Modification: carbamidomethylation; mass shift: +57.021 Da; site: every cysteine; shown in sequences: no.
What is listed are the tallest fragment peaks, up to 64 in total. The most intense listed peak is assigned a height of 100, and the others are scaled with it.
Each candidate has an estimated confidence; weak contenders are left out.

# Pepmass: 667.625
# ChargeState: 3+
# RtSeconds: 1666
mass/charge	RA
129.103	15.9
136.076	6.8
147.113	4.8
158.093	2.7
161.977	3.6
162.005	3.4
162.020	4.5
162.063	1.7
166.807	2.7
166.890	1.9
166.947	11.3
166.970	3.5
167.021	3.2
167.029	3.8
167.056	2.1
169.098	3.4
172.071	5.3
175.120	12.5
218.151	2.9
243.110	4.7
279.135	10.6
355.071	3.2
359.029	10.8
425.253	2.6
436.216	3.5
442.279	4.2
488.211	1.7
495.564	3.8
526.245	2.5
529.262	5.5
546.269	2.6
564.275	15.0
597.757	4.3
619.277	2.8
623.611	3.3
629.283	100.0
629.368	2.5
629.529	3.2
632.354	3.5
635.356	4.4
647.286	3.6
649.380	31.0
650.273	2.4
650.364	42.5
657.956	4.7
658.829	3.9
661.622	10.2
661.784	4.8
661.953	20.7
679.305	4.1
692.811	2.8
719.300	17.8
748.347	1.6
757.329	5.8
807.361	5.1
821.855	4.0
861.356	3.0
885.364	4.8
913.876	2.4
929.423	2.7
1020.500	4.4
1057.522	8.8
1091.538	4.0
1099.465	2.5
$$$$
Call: DSREEREYEQDQSSSR - 0.99
Formula: C77H121N27O36
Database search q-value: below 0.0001
Protein: Zinc finger CCCH domain-containing protein 13 (ZC3H13, Q5T200)
Residues: 429-444
Protein's organism: Homo sapiens
Matched peaks: 629.28 [y15(3+)]; 661.95 [parent-NH3(3+)]; 719.30 [b11(2+)]; 564.28 [y5]; 175.12 [y1]; 661.62 [parent-H2O(3+)]; 136.08 [immonium Y]; 757.33 [y12(2+)]; 807.36 [y7]; 661.78 [b10(2+)]; 885.36 [b7-NH3]; 597.76 [b9(2+)]; 679.31 [y6]; 821.86 [y13(2+)]; 436.22 [y4]; 861.36 [b14-H2O(2+)]; 692.81 [y11(2+)]; 158.09 [y1-NH3]; 546.27 [y5-H2O]; 1099.47 [y9]; 913.88 [b15(2+)]; 488.21 [b4]

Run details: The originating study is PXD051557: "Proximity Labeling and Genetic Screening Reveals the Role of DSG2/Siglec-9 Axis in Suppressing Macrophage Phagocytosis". The sample was prepared from Homo sapiens. Sample details: strain: A375 melanoma cell line; material: cells; extract: streptavidin enrichment of biotinylated proteins. Digested with trypsin. Instrument and fragmentation method: Q Exactive, HCD.